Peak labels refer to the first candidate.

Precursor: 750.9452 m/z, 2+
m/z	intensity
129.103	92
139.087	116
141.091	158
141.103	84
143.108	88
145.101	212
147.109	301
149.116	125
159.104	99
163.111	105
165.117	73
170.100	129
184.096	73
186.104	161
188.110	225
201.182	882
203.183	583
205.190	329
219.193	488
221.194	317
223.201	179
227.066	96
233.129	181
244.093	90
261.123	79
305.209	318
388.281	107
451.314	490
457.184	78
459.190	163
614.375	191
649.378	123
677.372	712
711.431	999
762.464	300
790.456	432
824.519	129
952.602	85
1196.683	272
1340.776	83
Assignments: 451.314 y(1), 614.375 y(2), 711.431 y(3), 824.519 y(4), 677.372 b(3), 790.456 b(4), 227.066 b(2)-H2O, 649.378 a(3), 762.464 a(4), 305.209 intact tag
Matches: {"[Acetyl]-SDK[iTRAQ8plex]LPYK[iTRAQ8plex]": 0.95}
Modified residues: acetylation on the N-terminus, an iTRAQ 8-plex tag on K3 and an iTRAQ 8-plex tag on K7 | Formula: C55[13C]14H113N15[15N]2O19 | Calculated mass: 1499.8809 Da | Error: -3.4 ppm | Bond coverage: 4 of 6 | Neutral mass: 1499.876 Da

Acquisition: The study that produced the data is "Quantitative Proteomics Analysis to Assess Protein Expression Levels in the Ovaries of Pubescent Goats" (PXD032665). The sample material stems from Capra hircus. Recorded for this sample: strain: Anhui white goat; material: ovary; itraq mix: prepubertal and pubertal ovaries. The proteins had been digested by trypsin. The instrument used was Q Exactive HF.